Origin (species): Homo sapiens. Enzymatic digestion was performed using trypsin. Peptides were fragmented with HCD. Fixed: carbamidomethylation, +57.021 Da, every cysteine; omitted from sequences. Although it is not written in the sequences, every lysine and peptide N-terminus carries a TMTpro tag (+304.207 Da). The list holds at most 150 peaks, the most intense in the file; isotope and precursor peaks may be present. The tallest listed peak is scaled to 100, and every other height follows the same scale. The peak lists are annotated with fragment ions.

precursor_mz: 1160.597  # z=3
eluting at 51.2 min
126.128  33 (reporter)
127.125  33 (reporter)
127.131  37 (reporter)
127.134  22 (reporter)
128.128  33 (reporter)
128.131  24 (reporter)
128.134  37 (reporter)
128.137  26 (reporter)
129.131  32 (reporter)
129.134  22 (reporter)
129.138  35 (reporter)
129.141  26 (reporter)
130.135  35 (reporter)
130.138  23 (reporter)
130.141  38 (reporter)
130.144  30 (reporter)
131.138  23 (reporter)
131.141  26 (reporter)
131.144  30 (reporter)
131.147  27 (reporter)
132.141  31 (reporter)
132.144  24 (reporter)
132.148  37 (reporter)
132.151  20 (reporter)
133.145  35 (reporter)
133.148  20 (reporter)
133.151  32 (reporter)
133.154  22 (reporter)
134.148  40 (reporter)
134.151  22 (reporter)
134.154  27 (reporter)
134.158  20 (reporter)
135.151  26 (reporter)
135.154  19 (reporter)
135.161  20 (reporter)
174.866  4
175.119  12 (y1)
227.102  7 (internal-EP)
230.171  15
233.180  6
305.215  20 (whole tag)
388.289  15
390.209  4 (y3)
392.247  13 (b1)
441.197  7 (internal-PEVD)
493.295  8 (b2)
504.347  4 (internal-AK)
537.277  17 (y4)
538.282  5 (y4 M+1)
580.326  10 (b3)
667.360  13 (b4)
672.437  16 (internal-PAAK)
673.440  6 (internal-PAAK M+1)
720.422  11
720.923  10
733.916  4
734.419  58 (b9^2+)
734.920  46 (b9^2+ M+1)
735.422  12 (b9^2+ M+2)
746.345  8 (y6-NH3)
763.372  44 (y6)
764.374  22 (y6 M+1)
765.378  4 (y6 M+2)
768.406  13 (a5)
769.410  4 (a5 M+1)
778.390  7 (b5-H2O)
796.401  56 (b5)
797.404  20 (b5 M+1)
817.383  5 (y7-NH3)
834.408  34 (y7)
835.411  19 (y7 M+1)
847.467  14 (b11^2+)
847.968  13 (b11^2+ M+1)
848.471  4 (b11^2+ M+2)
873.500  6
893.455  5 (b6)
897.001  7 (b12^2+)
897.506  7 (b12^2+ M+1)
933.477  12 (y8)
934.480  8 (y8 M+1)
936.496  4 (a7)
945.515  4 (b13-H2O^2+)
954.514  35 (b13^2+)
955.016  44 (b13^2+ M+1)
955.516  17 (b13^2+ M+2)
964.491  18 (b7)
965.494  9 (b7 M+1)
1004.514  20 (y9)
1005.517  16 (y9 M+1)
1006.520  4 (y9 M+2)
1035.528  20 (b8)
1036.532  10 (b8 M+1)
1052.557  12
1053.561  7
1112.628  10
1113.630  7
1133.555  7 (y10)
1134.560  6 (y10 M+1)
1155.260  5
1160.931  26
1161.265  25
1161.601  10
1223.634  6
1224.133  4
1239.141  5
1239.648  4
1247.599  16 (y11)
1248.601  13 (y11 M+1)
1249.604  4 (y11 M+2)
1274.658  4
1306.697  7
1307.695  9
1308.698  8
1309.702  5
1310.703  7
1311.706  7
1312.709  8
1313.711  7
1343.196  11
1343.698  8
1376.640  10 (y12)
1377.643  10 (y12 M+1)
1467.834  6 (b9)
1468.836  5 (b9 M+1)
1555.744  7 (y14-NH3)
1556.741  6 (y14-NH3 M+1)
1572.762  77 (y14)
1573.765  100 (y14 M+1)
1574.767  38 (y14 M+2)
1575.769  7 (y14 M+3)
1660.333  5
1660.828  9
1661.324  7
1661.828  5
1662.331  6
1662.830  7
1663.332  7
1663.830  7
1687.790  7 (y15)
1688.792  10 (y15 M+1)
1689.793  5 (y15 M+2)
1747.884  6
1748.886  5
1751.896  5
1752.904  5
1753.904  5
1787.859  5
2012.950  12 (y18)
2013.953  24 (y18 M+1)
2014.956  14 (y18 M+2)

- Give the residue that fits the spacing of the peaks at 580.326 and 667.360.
  The gap equals 87.034 and corresponds to serine (S), which has a residue mass of 87.032.

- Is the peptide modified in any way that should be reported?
  Nope.

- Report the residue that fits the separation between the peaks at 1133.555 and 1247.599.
  The match is asparagine (N): gap 114.044, residue mass 114.043.

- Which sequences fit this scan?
  STSSEPAAKPEVDPVENEAVAPEFTNR
Est. probability: 99%

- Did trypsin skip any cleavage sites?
  There are none.